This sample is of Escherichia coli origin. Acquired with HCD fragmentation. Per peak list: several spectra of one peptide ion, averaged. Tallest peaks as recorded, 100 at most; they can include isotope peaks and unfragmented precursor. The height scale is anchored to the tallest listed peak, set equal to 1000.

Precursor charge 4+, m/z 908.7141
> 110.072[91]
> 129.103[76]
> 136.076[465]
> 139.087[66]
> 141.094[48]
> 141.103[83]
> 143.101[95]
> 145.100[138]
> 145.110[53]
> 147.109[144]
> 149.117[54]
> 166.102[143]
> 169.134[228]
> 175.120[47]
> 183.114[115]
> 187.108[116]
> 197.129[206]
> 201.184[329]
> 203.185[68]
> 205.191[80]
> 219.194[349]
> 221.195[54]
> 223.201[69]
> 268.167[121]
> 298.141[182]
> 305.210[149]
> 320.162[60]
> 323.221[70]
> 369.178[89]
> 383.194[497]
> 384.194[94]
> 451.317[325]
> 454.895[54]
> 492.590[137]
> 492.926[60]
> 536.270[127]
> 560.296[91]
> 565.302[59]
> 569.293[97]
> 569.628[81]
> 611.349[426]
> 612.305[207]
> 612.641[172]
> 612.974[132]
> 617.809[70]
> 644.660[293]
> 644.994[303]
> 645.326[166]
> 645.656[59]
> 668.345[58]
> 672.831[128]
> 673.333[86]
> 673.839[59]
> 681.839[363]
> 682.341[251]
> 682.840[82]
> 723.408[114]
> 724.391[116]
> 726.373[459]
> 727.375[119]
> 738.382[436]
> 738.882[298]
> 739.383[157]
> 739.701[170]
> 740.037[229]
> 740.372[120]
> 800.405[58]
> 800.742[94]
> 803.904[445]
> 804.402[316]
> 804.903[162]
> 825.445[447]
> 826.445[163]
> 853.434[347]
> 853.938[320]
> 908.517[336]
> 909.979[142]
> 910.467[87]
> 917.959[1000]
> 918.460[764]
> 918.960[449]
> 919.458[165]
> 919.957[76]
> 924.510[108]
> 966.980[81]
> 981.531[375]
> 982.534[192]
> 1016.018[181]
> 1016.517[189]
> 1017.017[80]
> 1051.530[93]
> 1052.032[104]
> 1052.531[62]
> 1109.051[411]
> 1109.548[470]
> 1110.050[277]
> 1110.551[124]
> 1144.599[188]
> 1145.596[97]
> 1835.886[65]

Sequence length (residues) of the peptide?
27 amino acid residues.

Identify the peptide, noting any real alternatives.
[iTRAQ8plex]-RFDETGHSQIMVEPVADVTAYGVVDC[Carbamidomethyl]K[iTRAQ8plex] [0.99]

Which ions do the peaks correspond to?
917.959 (b13^2); 918.460 (b13^2+i); 383.194 (b7^3); 1109.548 (b17^2+i); 136.076 (imm(Y)); 726.373 (y3); 918.960 (b13^2+2i); 825.445 (y4); 803.904 (b11^2); 738.382 (b10^2); 611.349 (y2); 1109.051 (b17^2); 981.531 (y6); 681.839 (b9^2); 853.434 (b12^2); 451.317 (y1); 853.938 (b12^2+i); 804.402 (b11^2+i); 644.994 (b14^3+i); 738.882 (b10^2+i); 644.660 (b14^3); 1110.050 (b17^2+2i); 682.341 (b9^2+i); 740.037 (b17^3+i); 169.134 (internal PV-CO); 612.305 (b13^3); 197.129 (internal PV); 982.534 (y6+i); 1016.517 (b15^2+i); 1144.599 (y7); 1016.018 (b15^2); 612.641 (b13^3+i); 739.701 (b17^3); 645.326 (b14^3+2i); 919.458 (b13^2+3i); 826.445 (y4+i); 804.903 (b11^2+2i); 739.383 (b10^2+2i); 305.210 (tag ion); 492.590 (b10^3); 612.974 (b13^3+2i); 672.831 (b9-H2O^2); 536.270 (b11^3); 1110.551 (b17^2+3i); 268.167 (internal PVA); 740.372 (b17^3+2i); 727.375 (y3+i); 723.408 (b3); 924.510 (y5); 1052.032 (b16^2+i); 569.293 (b12^3); 1145.596 (y7+i); 1051.530 (b16^2); 110.072 (imm(H)); 673.333 (b9-H2O^2+i); 682.840 (b9^2+2i); 569.628 (b12^3+i); 1017.017 (b15^2+2i); 617.809 (b8^2); 1052.531 (b16^2+2i); 320.162 (internal YGV); 492.926 (b10^3+i); 673.839 (b9-H2O^2+2i); 645.656 (b14^3+3i); 454.895 (b9^3)

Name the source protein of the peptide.
UTP--glucose-1-phosphate uridylyltransferase (galU, P0AEP3), residues 158 to 184.

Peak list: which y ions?
y1, y2, y3, y4, y5, y6 and y7.

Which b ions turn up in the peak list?
b3, b7, b8, b9, b10, b11, b12, b13, b14, b15, b16 and b17.